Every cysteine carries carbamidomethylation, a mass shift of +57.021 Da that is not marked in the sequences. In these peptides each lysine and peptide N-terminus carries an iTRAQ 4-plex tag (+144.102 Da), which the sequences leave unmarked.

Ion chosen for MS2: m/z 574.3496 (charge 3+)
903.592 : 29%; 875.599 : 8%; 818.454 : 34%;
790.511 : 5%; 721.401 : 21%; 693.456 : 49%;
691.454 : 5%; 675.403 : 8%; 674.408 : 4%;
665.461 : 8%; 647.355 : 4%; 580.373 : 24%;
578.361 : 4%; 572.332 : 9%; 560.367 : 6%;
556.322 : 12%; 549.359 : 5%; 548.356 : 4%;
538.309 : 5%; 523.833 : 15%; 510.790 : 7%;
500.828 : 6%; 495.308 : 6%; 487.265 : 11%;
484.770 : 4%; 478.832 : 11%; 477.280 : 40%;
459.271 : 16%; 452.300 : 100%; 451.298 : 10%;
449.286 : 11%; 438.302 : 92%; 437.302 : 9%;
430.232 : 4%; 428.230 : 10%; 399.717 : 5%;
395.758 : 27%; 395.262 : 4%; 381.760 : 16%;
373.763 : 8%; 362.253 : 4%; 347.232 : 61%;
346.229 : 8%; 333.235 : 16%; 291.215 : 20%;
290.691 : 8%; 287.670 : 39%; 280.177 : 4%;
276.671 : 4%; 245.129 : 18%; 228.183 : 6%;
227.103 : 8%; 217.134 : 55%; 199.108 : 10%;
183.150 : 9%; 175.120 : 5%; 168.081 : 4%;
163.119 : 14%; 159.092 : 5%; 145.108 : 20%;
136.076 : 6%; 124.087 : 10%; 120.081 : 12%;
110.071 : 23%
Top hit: YKLPIPFPEGK - very high, 99%
Mods: only the fixed ones
Matched intensity: 61%
Bond coverage: 8 of 10
Protein: Serine/threonine-protein kinase VRK2 (VRK2, Q86Y07)
Location: 9-19
Precursor neutral mass: 1720.027 Da
Order not fixed by the main ion series: Y1-K2, E9-G10
Assignments: 120.081 F immonium | 136.076 Y immonium | 199.108 PE-CO internal | 217.134 PF-CO internal | 227.103 PE internal | 245.129 PF internal | 280.177 a1 | 287.670 y4 2+ | 290.691 b2 2+ | 291.215 y1 | 347.232 b3 2+ | 395.758 b4 2+ | 452.300 b5 2+ | 459.271 y3-H2O | 477.280 y3 | 500.828 b6 2+ | 556.322 y4-H2O | 580.373 b2 | 665.461 a3 | 693.456 b3 | 721.401 y5 | 790.511 b4 | 818.454 y6 | 875.599 a5 | 903.592 b5

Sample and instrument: organism=Homo sapiens. Experimental condition: strain: HCT116; material: cells; health: colorectal cancer; itraq mix: metastatic clone (116, 117) vs non-metastatic parent clone (114, 115). Digestion was done with trypsin. The data come from LTQ Orbitrap Velos.